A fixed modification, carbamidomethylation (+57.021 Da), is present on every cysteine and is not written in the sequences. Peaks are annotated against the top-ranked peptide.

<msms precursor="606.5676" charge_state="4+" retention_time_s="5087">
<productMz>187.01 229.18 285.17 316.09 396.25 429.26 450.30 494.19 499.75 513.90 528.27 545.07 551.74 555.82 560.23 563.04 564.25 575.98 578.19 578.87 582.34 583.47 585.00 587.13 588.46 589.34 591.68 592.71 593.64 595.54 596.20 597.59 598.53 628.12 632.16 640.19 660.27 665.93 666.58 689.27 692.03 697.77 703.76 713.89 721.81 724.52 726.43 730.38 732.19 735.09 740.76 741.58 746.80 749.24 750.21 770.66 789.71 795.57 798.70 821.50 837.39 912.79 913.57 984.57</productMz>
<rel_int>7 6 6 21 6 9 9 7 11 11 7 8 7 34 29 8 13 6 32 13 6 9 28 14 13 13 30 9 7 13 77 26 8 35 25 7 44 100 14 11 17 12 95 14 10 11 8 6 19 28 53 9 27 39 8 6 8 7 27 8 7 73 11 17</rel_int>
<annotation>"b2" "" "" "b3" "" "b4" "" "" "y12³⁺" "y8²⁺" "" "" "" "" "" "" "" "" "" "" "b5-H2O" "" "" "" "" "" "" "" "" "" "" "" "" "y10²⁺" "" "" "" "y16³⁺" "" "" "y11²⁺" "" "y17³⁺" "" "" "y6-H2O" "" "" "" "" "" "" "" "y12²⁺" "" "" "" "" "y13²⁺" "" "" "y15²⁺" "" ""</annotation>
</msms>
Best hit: DAEIK(+43.01)PMVNQVEFHPRLTQK [highly likely, 90%]
Modifications: carbamylation on K5
Molecular formula: C106H171N31O32S
Backbone bonds with an ion: 9 of 19

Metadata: This one is from Bacillus subtilis subsp. subtilis str. 168. Sample conditions: strain: 168 trp+; material: cells; extract: Lys-C digest; method: LTQ Orbitrap Elite, CID. The spectra were recorded with CID fragmentation. Low-resolution MS/MS; allow 0.5 m/z on fragment masses.